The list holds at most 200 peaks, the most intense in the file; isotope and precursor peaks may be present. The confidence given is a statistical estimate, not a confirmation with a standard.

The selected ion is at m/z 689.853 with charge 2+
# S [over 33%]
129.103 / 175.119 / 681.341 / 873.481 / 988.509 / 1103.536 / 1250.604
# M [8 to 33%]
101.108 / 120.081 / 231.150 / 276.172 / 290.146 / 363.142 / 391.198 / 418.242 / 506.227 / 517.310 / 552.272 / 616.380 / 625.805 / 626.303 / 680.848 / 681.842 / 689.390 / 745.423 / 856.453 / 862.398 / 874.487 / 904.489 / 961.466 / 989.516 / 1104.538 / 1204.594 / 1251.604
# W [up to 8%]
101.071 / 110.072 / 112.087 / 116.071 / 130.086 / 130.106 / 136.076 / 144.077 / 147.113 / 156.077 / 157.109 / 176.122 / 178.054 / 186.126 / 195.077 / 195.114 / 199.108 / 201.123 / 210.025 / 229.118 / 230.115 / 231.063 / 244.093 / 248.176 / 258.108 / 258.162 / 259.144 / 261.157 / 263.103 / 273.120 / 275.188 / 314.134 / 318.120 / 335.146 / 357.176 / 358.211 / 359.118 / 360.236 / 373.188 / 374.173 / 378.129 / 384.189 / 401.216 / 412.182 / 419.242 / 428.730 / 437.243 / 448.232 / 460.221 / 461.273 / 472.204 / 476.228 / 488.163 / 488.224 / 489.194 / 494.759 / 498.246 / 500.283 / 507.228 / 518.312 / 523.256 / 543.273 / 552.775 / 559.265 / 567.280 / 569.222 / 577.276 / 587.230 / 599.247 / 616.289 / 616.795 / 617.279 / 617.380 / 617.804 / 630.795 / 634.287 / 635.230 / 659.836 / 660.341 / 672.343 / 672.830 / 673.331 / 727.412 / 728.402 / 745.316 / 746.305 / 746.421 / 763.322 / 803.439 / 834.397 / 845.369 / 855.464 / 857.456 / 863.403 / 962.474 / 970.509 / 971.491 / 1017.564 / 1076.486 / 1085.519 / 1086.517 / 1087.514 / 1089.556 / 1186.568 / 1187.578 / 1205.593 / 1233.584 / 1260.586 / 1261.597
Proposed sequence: KFDDQEVVKDR (high, 99%)
Modified residues: none
Molecular formula: C59H95N17O21
Explained intensity: 74%
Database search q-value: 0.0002
Protein match: Endoplasmic reticulum chaperone BIP (PF3D7_0917900, Q8I2X4)
Taxon: Plasmodium falciparum
Order taken from the database: none
Peak labels: 175.119 -> y1, 290.146 -> y2, 418.242 -> y3, 517.310 -> y4, 616.380 -> y5, 745.423 -> y6, 873.481 -> y7, 437.243 -> y7^2, 988.509 -> y8, 494.759 -> y8^2, 1103.536 -> y9, 552.272 -> y9^2, 1250.604 -> y10, 625.805 -> y10^2, 276.172 -> b2, 391.198 -> b3, 506.227 -> b4, 634.287 -> b5, 763.322 -> b6, 862.398 -> b7, 961.466 -> b8, 1089.556 -> b9, 1204.594 -> b10, 157.109 -> y1-18, 273.120 -> y2-17, 401.216 -> y3-17, 500.283 -> y4-17, 727.412 -> y6-18, 728.402 -> y6-17, 855.464 -> y7-18, 856.453 -> y7-17, 428.730 -> y7-17^2, 971.491 -> y8-17, 1085.519 -> y9-18, 1086.517 -> y9-17, 1233.584 -> y10-17, 258.162 -> b2-18, 259.144 -> b2-17, 373.188 -> b3-18, 374.173 -> b3-17, 489.194 -> b4-17, 745.316 -> b6-18, 746.305 -> b6-17, 845.369 -> b7-17, 1186.568 -> b10-18, 101.108 -> a1, 248.176 -> a2, 834.397 -> a7, 680.848 -> p-18^2, 681.341 -> p-17^2, 201.123 -> int. EV-28, 229.118 -> int. EV, 230.115 -> int. QE-28, 231.063 -> int. DD, 244.093 -> int. DQ, 258.108 -> int. QE, 263.103 -> int. FD, 357.176 -> int. QEV, 359.118 -> int. DDQ, 378.129 -> int. FDD, 472.204 -> int. DQEV, 488.163 -> int. DDQE, 101.071 -> Q immonium, 112.087 -> R-17 immonium, 120.081 -> F immonium, 176.122 -> y1+i, 419.242 -> y3+i, 507.228 -> b4+i, 518.312 -> y4+i, 552.775 -> y9^2+i, 617.380 -> y5+i, 626.303 -> y10^2+i, 681.842 -> p-17^2+i, 746.421 -> y6+i, 857.456 -> y7-17+i, 863.403 -> b7+i, 874.487 -> y7+i, 962.474 -> b8+i, 989.516 -> y8+i, 1087.514 -> y9-17+i, 1104.538 -> y9+i, 1187.578 -> b10-18+i, 1205.593 -> b10+i, 1251.604 -> y10+i

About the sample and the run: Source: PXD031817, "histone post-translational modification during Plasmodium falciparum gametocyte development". The sample was prepared from Plasmodium falciparum 3D7. Sample details: strain: 3D7; material: gametocytes; extract: acid-extracted histones, in-gel digest. Protein cleavage by trypsin. The mass spectrometer used for acquisition was Q Exactive Plus.